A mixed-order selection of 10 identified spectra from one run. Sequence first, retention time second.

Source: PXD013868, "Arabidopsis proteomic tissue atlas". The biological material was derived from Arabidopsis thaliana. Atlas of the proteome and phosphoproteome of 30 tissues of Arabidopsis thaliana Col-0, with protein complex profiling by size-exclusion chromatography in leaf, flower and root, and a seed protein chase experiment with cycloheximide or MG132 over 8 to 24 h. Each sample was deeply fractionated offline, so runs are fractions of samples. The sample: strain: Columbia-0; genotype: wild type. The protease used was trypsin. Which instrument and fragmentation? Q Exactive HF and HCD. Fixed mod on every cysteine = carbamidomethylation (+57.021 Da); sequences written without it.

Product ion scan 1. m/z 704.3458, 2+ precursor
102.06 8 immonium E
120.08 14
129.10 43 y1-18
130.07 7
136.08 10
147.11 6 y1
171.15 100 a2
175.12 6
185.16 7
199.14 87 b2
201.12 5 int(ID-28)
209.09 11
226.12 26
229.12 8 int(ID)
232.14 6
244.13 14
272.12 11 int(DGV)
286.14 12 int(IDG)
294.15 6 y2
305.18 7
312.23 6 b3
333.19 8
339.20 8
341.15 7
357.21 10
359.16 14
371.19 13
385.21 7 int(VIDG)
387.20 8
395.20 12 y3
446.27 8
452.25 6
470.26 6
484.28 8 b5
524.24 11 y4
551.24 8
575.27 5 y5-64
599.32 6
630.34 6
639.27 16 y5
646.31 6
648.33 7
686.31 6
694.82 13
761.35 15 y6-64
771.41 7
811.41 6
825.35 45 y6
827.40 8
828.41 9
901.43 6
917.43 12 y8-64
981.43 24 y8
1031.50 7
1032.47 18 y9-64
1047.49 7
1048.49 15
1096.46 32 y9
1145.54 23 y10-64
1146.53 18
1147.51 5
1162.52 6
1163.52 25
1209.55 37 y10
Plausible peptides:
1. VVIDGVWDETM[Oxidation]K (0.99)
Probable second peptide in the scan: KAFNEGMEDGEETAFFGTK/3 at m/z 703.32, with y3 (305.18), y4 (452.25), y5 (599.32), y7 (771.41)
tR = 73.8 min

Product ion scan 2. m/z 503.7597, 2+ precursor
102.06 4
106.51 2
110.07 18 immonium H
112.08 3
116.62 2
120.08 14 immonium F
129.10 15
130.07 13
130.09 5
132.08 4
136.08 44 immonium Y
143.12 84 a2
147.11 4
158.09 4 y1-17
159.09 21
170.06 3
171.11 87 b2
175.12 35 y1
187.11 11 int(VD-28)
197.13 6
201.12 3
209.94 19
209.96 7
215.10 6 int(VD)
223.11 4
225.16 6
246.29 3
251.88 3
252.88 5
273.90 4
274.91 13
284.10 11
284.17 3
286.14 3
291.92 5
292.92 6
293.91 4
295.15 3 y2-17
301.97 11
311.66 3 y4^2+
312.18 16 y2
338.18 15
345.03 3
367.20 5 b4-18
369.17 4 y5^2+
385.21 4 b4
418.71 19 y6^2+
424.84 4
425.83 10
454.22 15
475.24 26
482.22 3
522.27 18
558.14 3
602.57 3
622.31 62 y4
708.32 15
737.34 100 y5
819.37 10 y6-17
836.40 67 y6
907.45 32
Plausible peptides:
1. GLVDYFHR (0.98)
tR = 51.3 min

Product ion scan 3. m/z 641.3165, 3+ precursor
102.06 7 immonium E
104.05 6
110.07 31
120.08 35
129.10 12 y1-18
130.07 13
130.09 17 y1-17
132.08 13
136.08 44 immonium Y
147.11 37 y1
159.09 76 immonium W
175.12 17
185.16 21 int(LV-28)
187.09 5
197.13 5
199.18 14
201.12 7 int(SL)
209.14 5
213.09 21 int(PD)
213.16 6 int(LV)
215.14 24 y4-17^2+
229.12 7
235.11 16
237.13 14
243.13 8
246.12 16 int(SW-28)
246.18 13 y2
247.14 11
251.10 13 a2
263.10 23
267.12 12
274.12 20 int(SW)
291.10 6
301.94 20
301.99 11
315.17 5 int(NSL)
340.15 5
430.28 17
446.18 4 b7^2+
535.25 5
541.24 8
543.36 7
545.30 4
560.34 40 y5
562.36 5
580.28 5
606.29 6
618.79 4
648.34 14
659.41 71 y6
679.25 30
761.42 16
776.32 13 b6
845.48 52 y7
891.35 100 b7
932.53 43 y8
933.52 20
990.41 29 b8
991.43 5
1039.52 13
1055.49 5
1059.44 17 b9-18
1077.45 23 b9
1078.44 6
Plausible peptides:
1. DYRDEPDVSWVNSLVK (0.99)
tR = 93.7 min

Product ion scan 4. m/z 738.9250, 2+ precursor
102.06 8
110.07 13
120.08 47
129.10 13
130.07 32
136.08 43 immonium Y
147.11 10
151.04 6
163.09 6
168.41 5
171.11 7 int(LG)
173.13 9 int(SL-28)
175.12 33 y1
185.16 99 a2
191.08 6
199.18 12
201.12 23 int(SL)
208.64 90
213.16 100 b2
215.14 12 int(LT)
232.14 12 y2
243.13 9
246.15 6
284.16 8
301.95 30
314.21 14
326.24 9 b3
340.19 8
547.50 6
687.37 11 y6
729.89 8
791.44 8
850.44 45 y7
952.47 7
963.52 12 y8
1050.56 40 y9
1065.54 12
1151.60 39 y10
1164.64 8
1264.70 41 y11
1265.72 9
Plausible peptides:
1. VILTSLYNDLLGR (0.99)
tR = 111.6 min

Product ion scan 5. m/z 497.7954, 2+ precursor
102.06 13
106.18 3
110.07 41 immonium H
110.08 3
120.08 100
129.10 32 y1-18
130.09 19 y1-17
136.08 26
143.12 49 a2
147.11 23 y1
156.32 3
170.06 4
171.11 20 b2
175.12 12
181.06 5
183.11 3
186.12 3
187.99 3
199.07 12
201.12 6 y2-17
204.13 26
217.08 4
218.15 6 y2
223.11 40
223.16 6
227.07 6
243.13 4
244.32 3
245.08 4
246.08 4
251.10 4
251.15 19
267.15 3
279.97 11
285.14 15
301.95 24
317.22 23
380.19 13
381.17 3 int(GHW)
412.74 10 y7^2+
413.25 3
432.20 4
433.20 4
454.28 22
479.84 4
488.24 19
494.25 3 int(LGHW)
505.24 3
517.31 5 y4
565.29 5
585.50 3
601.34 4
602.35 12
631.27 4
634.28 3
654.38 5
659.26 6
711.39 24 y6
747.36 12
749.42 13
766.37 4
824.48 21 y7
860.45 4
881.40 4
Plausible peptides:
1. GLLGHWLAK (0.99)
tR = 75.7 min

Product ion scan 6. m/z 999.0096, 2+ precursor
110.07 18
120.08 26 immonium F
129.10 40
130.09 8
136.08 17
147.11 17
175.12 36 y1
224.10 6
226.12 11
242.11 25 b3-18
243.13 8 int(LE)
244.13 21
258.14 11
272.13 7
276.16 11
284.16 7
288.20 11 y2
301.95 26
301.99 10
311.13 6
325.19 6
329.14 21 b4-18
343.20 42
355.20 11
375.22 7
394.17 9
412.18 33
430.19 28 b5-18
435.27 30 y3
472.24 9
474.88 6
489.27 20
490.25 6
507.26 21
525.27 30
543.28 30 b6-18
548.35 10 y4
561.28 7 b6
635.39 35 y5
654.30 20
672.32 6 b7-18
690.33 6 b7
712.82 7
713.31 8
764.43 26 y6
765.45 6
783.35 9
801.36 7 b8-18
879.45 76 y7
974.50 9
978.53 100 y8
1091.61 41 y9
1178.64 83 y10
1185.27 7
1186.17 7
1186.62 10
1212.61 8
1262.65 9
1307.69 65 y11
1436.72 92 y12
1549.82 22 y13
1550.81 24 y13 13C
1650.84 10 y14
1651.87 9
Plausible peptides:
1. ASTSTLEESLVDESLFLR (0.99)
tR = 111.9 min

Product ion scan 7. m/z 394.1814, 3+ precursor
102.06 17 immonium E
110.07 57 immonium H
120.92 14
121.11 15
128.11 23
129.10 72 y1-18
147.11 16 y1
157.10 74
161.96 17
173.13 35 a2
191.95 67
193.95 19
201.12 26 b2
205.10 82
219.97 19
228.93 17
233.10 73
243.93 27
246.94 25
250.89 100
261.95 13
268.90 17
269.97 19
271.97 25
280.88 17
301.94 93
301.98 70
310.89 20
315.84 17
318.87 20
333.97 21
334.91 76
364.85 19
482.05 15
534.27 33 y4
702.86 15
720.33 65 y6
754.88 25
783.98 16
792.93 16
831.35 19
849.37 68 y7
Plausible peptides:
1. VTMEGESYHK (0.99)
tR = 29.3 min

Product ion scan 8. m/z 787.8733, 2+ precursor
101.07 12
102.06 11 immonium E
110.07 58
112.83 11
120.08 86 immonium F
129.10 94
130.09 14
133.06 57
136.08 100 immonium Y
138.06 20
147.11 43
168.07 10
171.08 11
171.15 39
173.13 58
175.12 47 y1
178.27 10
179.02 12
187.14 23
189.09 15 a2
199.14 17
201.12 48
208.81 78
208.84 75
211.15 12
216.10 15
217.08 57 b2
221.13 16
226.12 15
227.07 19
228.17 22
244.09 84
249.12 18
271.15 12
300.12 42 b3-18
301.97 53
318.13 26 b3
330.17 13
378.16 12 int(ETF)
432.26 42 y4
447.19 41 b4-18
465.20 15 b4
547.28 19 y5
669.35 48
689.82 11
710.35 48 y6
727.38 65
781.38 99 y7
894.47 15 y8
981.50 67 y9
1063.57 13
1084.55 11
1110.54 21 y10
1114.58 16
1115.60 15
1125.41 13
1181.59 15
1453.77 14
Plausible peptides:
1. SETFESLAYDGTVR (0.99)
tR = 75.4 min

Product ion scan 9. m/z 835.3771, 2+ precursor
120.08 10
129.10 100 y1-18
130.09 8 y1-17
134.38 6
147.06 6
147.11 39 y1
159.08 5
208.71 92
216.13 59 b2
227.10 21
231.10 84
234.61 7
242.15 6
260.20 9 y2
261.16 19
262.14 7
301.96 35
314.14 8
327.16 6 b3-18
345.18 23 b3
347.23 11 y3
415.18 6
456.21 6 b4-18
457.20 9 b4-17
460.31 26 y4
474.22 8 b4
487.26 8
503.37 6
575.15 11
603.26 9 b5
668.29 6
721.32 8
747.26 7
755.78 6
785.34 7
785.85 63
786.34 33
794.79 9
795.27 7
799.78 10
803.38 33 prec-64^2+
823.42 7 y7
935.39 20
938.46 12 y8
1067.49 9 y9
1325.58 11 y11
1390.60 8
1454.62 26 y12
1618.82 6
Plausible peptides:
1. SKEEEEDTM[Oxidation]DLSIK (0.99)
tR = 43.6 min

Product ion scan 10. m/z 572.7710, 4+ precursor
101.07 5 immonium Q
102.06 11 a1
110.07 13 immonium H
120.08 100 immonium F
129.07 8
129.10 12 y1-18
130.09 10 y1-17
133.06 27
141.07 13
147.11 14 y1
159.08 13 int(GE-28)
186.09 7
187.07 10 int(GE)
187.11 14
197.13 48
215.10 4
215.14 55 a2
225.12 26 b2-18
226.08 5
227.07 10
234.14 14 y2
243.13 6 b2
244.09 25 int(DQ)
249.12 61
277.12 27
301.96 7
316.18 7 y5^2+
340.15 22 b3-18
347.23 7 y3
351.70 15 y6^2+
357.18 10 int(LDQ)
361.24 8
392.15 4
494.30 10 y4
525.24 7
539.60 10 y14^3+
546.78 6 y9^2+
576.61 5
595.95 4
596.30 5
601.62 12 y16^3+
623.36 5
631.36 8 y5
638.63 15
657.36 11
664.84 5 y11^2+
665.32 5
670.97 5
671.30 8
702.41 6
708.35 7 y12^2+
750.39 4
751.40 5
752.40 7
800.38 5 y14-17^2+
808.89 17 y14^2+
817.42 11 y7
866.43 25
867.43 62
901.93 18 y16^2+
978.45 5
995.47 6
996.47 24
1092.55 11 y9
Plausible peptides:
1. ELDQGESNSHVFQDAHFLSK (0.99)
Probable second peptide in the scan: FEDENFTLK/2 at m/z 571.77, with b2 (277.12), y3 (361.24), b3 (392.15), y6 (751.40), y7 (866.43), y8 (995.47)
tR = 66.6 min